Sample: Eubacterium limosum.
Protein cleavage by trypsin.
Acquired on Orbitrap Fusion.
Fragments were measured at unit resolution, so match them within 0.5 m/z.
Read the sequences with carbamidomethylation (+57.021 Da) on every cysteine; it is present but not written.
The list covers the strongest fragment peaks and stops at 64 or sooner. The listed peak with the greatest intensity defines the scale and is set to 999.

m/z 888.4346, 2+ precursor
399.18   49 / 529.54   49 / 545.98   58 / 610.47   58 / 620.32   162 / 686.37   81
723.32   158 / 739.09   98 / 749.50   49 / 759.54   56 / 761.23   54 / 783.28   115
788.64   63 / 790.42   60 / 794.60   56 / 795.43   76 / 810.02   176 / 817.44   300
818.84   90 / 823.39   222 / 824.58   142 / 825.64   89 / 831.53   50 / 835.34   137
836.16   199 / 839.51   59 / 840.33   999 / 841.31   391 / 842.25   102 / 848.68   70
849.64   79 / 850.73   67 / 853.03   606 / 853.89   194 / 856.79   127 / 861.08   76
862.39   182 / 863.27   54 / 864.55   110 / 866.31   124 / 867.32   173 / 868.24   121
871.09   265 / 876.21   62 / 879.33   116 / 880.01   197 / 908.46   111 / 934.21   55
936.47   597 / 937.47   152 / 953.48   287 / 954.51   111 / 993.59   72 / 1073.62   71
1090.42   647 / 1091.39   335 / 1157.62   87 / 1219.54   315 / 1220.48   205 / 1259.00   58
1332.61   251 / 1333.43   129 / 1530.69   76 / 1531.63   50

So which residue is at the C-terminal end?
Arginine, i.e. R.

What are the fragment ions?
y5 620.32
y6 +Y 783.28
y7 +G 840.33
y8 +I 953.48
y9 +H 1090.42
y9++ 545.98
y10 +E 1219.54
y10++ 610.47
y11 +L 1332.61
y12++ +L 723.32
y14++ +GM 817.44
y15++ +A 853.03
b7 686.37
b8 +H 823.39
b9 +I 936.47
b10 +G 993.59
b14 1530.69
a8 795.43
a9 908.46
precursor-H2O++ 879.33
b8 iso1 824.58
y7 iso1 841.31
b9 iso1 937.47
y8 iso1 954.51
y9 iso1 1091.39
y10 iso1 1220.48
y11 iso1 1333.43
b14 iso1 1531.63

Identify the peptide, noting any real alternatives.
AAGMLLEHIGYMNEAR (very high, 99%)

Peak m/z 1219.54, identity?
What appears at m/z 1219.54 is y10, namely the last 10 residues (EHIGYMNEAR), charge 1+.

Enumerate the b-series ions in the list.
b7, b8, b9, b10 and b14.